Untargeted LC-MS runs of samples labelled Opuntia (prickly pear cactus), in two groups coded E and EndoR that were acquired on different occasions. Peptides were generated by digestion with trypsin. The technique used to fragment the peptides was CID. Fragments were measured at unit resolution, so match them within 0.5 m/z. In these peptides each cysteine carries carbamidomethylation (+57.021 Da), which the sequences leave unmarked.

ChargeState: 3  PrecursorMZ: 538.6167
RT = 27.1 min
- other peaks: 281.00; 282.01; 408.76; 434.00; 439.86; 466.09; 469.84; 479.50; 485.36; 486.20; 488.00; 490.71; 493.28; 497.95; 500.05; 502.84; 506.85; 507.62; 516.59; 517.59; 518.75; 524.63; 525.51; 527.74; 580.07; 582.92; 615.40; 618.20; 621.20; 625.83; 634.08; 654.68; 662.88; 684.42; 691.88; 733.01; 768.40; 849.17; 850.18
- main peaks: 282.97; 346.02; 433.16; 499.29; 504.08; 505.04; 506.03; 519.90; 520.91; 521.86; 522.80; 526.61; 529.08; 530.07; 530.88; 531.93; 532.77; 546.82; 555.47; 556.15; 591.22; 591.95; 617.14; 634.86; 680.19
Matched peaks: 346.02 [y4], 408.76 [y9^2], 433.16 [y5], 434.00 [y5+i], 466.09 [y10^2], 486.20 [y6-18], 499.29 [b9^2], 504.08 [y6], 546.82 [b10-18^2], 556.15 [b10^2], 591.22 [b11^2], 617.14 [y7], 625.83 [b12-18^2], 634.86 [b12^2], 691.88 [b14^2]
Assignment: LREQGVDAQIASGGGR [99%]
Modified residues: none; Formula: C65H112N24O24; Calculated mass: 1612.8281 Da; Mass error: +0.1 ppm; Matched intensity: 29%; Measured neutral mass: 1612.828 Da; Stretches of unproven order: L1-V6, A8-Q9, G15-R16